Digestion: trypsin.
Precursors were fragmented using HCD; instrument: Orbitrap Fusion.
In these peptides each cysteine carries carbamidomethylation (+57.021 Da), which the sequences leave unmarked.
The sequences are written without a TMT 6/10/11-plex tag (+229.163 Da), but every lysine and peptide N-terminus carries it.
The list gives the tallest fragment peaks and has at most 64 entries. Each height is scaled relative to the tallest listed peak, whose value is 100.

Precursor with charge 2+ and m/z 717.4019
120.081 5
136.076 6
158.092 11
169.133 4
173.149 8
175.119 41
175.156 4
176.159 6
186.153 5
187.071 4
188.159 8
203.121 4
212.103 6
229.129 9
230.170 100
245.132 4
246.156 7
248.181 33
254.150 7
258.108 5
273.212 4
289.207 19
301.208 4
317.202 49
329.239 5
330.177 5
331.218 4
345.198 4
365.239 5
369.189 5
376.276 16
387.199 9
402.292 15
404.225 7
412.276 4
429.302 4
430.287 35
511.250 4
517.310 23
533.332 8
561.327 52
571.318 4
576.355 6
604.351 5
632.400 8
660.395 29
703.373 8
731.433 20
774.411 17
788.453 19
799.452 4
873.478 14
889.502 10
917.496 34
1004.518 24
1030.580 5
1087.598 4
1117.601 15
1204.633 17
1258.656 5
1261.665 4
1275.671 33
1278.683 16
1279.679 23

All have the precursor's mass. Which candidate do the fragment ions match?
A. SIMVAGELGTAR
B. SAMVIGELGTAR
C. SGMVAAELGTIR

Final answer: A, SIMVAGELGTAR. The matched b and y ions number 18 for A, 12 for B and 3 for C.

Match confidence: very strong
Peak identities: [(158.092, "y1-NH3"), (175.119, "y1"), (187.071, "int(GE)"), (229.129, "y2-NH3"), (230.170, "cleaved tag"), (245.132, "int(IM)"), (246.156, "y2"), (258.108, "int(AGE)"), (289.207, "a1"), (317.202, "b1"), (330.177, "y3-NH3"), (387.199, "y4-NH3"), (402.292, "a2"), (404.225, "y4"), (412.276, "b2-H2O"), (430.287, "b2"), (517.310, "y5"), (533.332, "a3"), (561.327, "b3"), (632.400, "a4"), (660.395, "b4"), (703.373, "y7"), (731.433, "b5"), (774.411, "y8"), (788.453, "b6"), (873.478, "y9"), (889.502, "a7"), (917.496, "b7"), (1004.518, "y10"), (1030.580, "b8"), (1087.598, "b9"), (1117.601, "y11")]